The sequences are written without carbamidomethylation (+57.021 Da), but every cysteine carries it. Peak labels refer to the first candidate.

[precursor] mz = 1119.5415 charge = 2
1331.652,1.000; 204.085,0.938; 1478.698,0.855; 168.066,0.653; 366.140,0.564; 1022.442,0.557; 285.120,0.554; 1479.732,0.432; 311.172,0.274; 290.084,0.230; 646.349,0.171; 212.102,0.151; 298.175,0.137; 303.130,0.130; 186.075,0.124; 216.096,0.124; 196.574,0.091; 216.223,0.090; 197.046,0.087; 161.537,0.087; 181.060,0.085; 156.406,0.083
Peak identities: 1331.652 [y12], 1478.698 [y13], 1022.442 [y9], 285.120 [b3-H2O], 311.172 [PNV internal], 646.349 [y6], 212.102 [PN internal], 298.175 [SPL internal], 303.130 [b3], 216.096 [b2]
Best hit: SQSFPNVFPLVSCESPLSDK, fairly confident, 90%
PTMs: only the fixed ones
Formula: C99H152N24O33S
Calculated mass: 2237.0674 Da
Bonds covered: 6 of 19
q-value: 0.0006
Precursor neutral mass: 2237.068 Da

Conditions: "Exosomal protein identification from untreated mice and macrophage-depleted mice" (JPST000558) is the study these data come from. Biological source: Mus musculus. Conditions of this sample: material: plasma-derived exosomes; treatment: untreated. Enzymatic digestion was performed using trypsin. The experiment used Q Exactive as its mass spectrometer.